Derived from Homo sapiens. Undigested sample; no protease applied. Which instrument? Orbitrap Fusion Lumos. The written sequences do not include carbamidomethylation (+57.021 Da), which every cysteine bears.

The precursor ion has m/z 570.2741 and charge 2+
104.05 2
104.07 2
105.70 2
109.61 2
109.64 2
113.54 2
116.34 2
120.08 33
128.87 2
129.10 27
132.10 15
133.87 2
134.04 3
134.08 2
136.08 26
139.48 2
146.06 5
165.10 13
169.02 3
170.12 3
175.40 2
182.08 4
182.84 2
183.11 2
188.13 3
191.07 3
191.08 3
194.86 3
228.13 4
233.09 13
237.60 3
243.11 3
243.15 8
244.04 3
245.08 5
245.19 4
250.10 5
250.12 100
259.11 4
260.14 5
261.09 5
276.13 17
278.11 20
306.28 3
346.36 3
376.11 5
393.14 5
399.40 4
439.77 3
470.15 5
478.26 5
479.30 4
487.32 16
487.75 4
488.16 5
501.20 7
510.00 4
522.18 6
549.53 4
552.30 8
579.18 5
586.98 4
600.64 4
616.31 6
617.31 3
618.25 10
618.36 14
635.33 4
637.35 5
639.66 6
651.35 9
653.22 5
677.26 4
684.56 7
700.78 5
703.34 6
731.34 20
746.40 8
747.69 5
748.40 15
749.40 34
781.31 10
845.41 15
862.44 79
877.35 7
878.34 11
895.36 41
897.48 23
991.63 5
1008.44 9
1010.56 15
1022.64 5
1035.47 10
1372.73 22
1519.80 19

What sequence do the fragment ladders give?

Precursor m/z 570.2741 at 2+ works out to 1138.534 Da neutral mass.

Take water plus a proton (19.018) as the start and read the y series from the C-terminus:
y1 132.10: +113.08 = L/I
y2 245.19: +113.09 = L/I
y4 487.32: +242.13 = tentatively E + L/I, or K + N, order unknown
y5 618.36: +131.04 = M
y7 862.44: +244.08 = tentatively D + E, or M(+15.99) + P, order unknown
Beyond the last y ion, up to the whole peptide (MH+): 277.10 = tentatively N + Y, order unknown

Start at 1.007 (a proton) and follow the b series from the N-terminus:
b2 278.11: +277.10 = tentatively N + Y, order unknown
b3 393.14: +115.03 = D
b4 522.18: +129.04 = E
b5 653.22: +131.04 = M
b6 781.31: +128.09 = K
b7 895.36: +114.05 = N
b8 1008.44: +113.08 = L/I
Delta mass, final b ion to full peptide (MH+ minus water): 113.09 = L/I

Putting the steps together: <gap 277.10>DEMKNLL. This is not a full sequence. I and L are not distinguished.

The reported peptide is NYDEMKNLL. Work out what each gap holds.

277.10 = NY (calculated 277.106)
Total: 1138.533 Da calculated, 1138.534 Da from the precursor.

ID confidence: near certain, 99%
Matched peaks:
a_2: 250.12
y_7: 862.44
b_7: 895.36
Y immonium: 136.08
b_2: 278.11
y_4: 487.32
y_1: 132.10
y_5: 618.36
b_7-NH3: 878.34
b_6: 781.31
b_8: 1008.44
b_7-H2O: 877.35
b_4: 522.18
b_3: 393.14
DE internal: 245.08
b_2-NH3: 261.09
b_3-NH3: 376.11
MK internal: 260.14
b_5: 653.22
NL internal: 228.13
y_2: 245.19
M immonium: 104.05